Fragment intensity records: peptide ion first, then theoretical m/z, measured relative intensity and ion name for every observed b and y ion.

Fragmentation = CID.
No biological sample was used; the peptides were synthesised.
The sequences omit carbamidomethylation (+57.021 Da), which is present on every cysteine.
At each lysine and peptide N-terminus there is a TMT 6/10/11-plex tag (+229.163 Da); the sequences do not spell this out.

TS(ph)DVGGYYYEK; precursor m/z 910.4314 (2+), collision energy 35
331.218,8 <b1>
376.276,39 <y1>
497.758,10 <y5²⁺>
498.216,9 <b2>
505.318,14 <y2>
526.269,2 <y6²⁺>
604.313,3 <y8²⁺>
613.243,43 <b3>
668.382,23 <y3>
712.312,28 <b4>
745.326,3 <y10²⁺>
769.333,12 <b5>
826.355,24 <b6>
831.445,42 <y4>
989.418,9 <b7>
994.508,13 <y5>
1051.530,26 <y6>
1108.551,57 <y7>
1152.481,11 <b8>
1207.620,100 <y8>
1315.545,7 <b9>
1322.647,31 <y9>
1444.587,15 <b10>
1489.645,3 <y10>

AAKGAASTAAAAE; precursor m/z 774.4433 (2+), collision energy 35
464.803,3 <b6²⁺>
508.319,2 <b7²⁺>
558.843,12 <b8²⁺>
594.361,32 <b9²⁺>
620.289,1 <y7>
629.880,74 <b10²⁺>
665.398,100 <b11²⁺>
700.917,63 <b12²⁺>
729.502,2 <b3>
857.561,2 <b5>
928.598,3 <b6>
1015.630,2 <b7>
1116.678,1 <b8>
1187.715,2 <b9>
1258.752,1 <b10>

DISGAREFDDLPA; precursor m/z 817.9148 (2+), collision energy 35
345.197,5 <b1>
415.219,3 <y4>
458.281,2 <b2>
479.761,2 <b7²⁺>
545.313,3 <b3>
553.296,5 <b8²⁺>
589.278,2 <y11²⁺>
602.335,2 <b4>
610.809,100 <b9²⁺>
645.820,4 <y12²⁺>
668.323,73 <b10²⁺>
673.372,3 <b5>
677.314,1 <y6>
724.865,21 <b11²⁺>
773.391,26 <b12²⁺>
806.357,2 <y7>
958.516,1 <b7>
962.458,1 <y8>
1090.516,1 <y10>
1105.584,1 <b8>
1177.548,3 <y11>
1220.611,1 <b9>
1290.632,3 <y12>
1335.638,4 <b10>
1448.722,3 <b11>

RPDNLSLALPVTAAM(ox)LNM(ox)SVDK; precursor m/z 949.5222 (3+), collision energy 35
299.679,4 <b3²⁺>
376.276,27 <y1>
386.271,4 <b1>
456.759,8 <b6²⁺>
491.303,31 <y2>
513.301,8 <b7²⁺>
548.819,46 <b8²⁺>
590.371,15 <y3>
598.351,27 <b3>
599.804,8 <y8²⁺>
605.361,65 <b9²⁺>
635.323,8 <y9²⁺>
653.888,12 <b10²⁺>
677.403,42 <y4>
703.422,38 <b11²⁺>
721.365,12 <y11²⁺>
753.946,27 <b12²⁺>
789.464,38 <b13²⁺>
819.426,54 <y13²⁺>
824.439,65 <y5>
825.478,46 <b5>
875.968,12 <y14²⁺>
898.501,100 <b15²⁺>
912.510,8 <b6>
938.481,35 <y6>
955.043,8 <b16²⁺>
1011.544,27 <y17²⁺>
1025.594,4 <b7>
1051.566,31 <y7>
1085.582,38 <b18²⁺>
1096.631,27 <b8>
1129.098,23 <b19²⁺>
1178.632,46 <b20²⁺>
1198.601,27 <y8>
1209.715,88 <b9>
1236.145,50 <b21²⁺>
1269.638,31 <y9>
1340.675,12 <y10>
1405.836,15 <b11>
1441.723,8 <y11>
1506.884,4 <b12>
1577.921,12 <b13>
1637.844,27 <y13>
1648.958,8 <b14>

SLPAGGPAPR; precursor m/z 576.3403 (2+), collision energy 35
175.119,3 <y1>
272.172,4 <y2>
317.202,34 <b1>
361.701,1 <y8²⁺>
430.286,40 <b2>
440.262,4 <y4>
497.283,5 <y5>
527.339,2 <b3>
554.305,14 <y6>
598.376,5 <b4>
625.342,5 <y7>
655.398,7 <b5>
712.419,24 <b6>
722.394,100 <y8>
809.472,2 <b7>
835.478,19 <y9>
880.509,40 <b8>
977.562,3 <b9>

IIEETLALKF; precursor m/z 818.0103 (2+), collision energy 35
343.254,21 <b1>
456.338,9 <b2>
523.344,17 <y2>
525.823,1 <y7²⁺>
585.381,15 <b3>
636.428,18 <y3>
646.887,1 <y9²⁺>
707.465,18 <y4>
714.424,17 <b4>
735.471,100 <b9²⁺>
921.597,13 <y6>
928.555,10 <b6>
999.592,20 <b7>
1050.640,12 <y7>
1112.676,10 <b8>
1179.682,14 <y8>
1292.766,27 <y9>

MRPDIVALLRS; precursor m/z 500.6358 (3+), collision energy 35
244.663,2 <y4²⁺>
259.160,5 <b2²⁺>
329.716,12 <y6²⁺>
361.211,2 <b1>
365.199,100 <b4²⁺>
375.235,2 <y3>
386.258,2 <y7²⁺>
421.741,5 <b5²⁺>
443.771,9 <y8²⁺>
488.319,9 <y4>
492.298,14 <y9²⁺>
506.794,7 <b7²⁺>
559.356,14 <y5>
563.336,26 <b8²⁺>
619.878,11 <b9²⁺>
658.425,12 <y6>
771.509,35 <y7>
842.476,1 <b5>
983.588,1 <y9>

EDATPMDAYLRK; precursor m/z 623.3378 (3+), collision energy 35
188.642,1 <y1²⁺>
359.213,6 <b1>
376.276,15 <y1>
404.766,1 <y4²⁺>
440.284,100 <y5²⁺>
474.240,26 <b2>
497.798,2 <y6²⁺>
532.377,1 <y2>
545.277,8 <b3>
611.844,11 <y8²⁺>
645.461,3 <y3>
646.325,24 <b4>
662.368,3 <y9²⁺>
697.887,45 <y10²⁺>
746.869,10 <b11²⁺>
755.400,26 <y11²⁺>
874.418,2 <b6>
879.561,3 <y5>
989.445,40 <b7>
994.588,1 <y6>
1060.482,4 <b8>
1222.682,3 <y8>
1223.545,3 <b9>

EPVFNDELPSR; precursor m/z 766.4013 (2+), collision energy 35
358.682,3 <y6²⁺>
359.204,33 <y3>
456.266,2 <b2>
472.288,29 <y4>
555.334,6 <b3>
587.299,1 <y10²⁺>
601.330,48 <y5>
702.402,6 <b4>
716.357,2 <y6>
816.445,4 <b5>
830.400,5 <y7>
931.472,51 <b6>
977.469,9 <y8>
1060.515,28 <b7>
1076.537,3 <y9>
1173.599,100 <b8>
1357.684,2 <b10>